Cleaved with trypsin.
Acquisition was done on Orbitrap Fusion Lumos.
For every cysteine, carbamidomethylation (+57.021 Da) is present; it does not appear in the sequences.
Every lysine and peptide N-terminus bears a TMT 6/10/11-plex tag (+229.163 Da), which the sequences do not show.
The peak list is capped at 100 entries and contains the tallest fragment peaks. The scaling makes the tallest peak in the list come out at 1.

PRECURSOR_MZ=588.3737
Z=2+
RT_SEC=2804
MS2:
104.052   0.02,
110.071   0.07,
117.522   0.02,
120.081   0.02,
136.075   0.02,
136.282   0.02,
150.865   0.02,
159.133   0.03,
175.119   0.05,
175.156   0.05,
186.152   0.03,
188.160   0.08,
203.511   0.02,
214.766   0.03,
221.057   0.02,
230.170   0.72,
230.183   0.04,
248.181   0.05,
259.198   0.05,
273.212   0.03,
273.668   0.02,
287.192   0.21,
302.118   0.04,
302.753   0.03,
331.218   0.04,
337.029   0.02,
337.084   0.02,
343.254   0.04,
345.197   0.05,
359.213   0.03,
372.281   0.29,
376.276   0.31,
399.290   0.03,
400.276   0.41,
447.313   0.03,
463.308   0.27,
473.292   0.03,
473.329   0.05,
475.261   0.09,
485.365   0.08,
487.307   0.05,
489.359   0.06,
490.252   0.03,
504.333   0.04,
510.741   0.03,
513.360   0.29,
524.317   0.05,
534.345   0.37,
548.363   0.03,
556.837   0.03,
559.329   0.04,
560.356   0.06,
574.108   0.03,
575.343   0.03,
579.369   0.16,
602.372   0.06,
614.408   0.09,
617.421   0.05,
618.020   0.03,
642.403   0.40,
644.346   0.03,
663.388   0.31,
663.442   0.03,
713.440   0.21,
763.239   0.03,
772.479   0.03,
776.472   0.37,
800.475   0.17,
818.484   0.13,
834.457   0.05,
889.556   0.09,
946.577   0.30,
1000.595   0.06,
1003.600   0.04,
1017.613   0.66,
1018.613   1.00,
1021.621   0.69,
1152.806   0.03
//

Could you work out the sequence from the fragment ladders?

The precursor sits at m/z 588.3737 with charge 2+, so the neutral mass is 1174.733 Da.

Here is the y series, read from the C-terminus and starting from water plus a proton (19.018):
y1 376.276: +357.258 = K(+229.16)
y2 463.308: +87.032 = S
y3 534.345: +71.037 = A
y4 663.388: +129.043 = E
y5 776.472: +113.084 = L/I
y6 889.556: +113.084 = L/I
Mass difference, last y ion to MH+: 286.18 = G with the terminal +229.16

b ladder (N-terminus first), start = proton (1.007):
b1 287.192: +286.185 = G with the terminal +229.16
b2 400.276: +113.084 = L/I
b3 513.360: +113.084 = L/I
b4 642.403: +129.043 = E
b5 713.440: +71.037 = A
b6 800.475: +87.035 = S
From the last b ion to the whole peptide (MH+ - H2O): 357.25 = K(+229.16)

GILEASK is the matched peptide, and its calculated mass is 1174.733 Da. The ladders do not distinguish L from I.

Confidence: confident, 99%
Assignments:
230.170: tag ion
259.198: a1
287.192: b1
372.281: a2
376.276: y1
400.276: b2
463.308: y2
485.365: a3
513.360: b3
534.345: y3
579.369: precursor-H2O++
614.408: a4
642.403: b4
663.388: y4
713.440: b5
772.479: a6
776.472: y5
800.475: b6
889.556: y6